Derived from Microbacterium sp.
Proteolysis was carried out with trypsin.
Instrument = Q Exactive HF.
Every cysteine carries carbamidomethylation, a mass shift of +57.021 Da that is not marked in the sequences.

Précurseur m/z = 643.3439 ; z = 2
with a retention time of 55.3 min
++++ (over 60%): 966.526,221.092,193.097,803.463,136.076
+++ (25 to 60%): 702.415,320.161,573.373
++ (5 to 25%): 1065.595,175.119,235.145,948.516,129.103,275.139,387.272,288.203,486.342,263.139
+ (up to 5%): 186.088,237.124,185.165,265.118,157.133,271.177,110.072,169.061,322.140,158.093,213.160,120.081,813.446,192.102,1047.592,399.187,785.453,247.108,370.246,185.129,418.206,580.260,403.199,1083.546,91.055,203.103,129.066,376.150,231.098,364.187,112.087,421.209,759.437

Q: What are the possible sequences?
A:
#1 GYVYTESVVLR (confidence 99%)

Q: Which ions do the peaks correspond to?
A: 966.53 y8; 221.09 b2; 193.10 a2; 803.46 y7; 136.08 imm. Y; 702.42 y6; 320.16 b3; 573.37 y5; 1065.60 y9; 175.12 y1; 235.15 int(YV-CO); 948.52 y8-H2O; 387.27 y3; 288.20 y2; 486.34 y4; 263.14 int(YV); 237.12 int(YT-CO); 185.17 int(VL-CO); 265.12 int(YT); 271.18 y2-NH3; 158.09 y1-NH3; 213.16 int(VL); 1047.59 y9-H2O; 785.45 y7-H2O; 247.11 int(YT-H2O); 370.25 y3-NH3; 203.10 int(TE-CO); 231.10 int(TE); 364.19 int(VYT); 112.09 imm. R-NH3

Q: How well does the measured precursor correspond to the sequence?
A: Compared with the calculated m/z (643.3430), the error amounts to +1.4 ppm.

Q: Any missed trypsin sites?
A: None present.